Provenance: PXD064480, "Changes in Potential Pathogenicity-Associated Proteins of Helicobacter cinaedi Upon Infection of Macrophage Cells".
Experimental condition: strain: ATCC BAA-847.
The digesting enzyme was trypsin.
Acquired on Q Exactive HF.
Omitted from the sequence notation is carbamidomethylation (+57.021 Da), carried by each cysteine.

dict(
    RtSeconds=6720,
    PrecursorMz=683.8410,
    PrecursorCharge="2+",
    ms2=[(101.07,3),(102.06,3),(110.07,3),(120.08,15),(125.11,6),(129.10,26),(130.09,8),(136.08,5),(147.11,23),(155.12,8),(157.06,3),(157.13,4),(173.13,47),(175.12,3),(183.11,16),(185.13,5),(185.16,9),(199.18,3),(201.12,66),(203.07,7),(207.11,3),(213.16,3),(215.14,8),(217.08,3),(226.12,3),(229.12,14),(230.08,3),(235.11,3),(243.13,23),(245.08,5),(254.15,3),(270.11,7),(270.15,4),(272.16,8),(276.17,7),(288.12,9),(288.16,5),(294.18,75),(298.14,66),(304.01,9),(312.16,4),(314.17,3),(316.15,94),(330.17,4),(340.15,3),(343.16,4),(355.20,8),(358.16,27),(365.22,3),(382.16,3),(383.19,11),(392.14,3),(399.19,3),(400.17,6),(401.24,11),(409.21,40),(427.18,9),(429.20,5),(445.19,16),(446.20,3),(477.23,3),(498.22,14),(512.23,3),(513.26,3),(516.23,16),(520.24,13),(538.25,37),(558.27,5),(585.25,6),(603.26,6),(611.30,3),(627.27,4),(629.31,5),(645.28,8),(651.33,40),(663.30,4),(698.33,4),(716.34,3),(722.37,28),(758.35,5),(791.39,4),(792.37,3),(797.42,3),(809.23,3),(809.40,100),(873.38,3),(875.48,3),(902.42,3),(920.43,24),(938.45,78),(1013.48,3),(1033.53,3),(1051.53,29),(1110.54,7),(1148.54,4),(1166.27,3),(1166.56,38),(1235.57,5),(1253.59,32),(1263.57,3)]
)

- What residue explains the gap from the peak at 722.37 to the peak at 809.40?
  It works out to 87.03, which fits serine (S) (residue mass 87.03).

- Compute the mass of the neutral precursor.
  Computed: 1365.667 Da. Method: (m/z − 1.00728) × 2.

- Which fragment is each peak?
  y7 809.40 | b3 316.15 | y8 938.45 | y2 294.18 | b2 201.12 | b3-H2O 298.14 | a2 173.13 | y3 409.21 | y5 651.33 | y10 1166.56 | y4 538.25 | y11 1253.59 | y9 1051.53 | y6 722.37 | DLE internal 358.16 | y1-H2O 129.10 | y8-H2O 920.43 | LE internal 243.13 | y1 147.11 | SDLE internal 445.19 | b2-H2O 183.11 | immonium F 120.08 | DL internal 229.12 | y4-H2O 520.24 | ESA internal 288.12 | y1-NH3 130.09 | LE-CO internal 215.14 | SAL internal 272.16 | SD internal 203.07 | y2-H2O 276.17 | ESA-H2O internal 270.11 | AL internal 185.13 | ALED internal 429.20 | y11-H2O 1235.57 | b5 558.27 | ED internal 245.08 | a3 288.16 | LES internal 330.17 | y10-H2O 1148.54 | b7-H2O 698.33 | y7-H2O 791.39 | AL-CO internal 157.13 | LES-H2O internal 312.16 | ES internal 217.08 | SAL-H2O internal 254.15 | ALE internal 314.17 | EDF internal 392.14 | DLE-H2O internal 340.15 | immonium E 102.06 | b7 716.34 | y7-NH3 792.37 | y9-H2O 1033.53

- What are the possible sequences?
  1. LSDLESALEDFK (confidence 0.99)

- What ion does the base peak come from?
  The identity of the m/z 809.40 peak is y7: the last 7 residues (SALEDFK), charge 1+.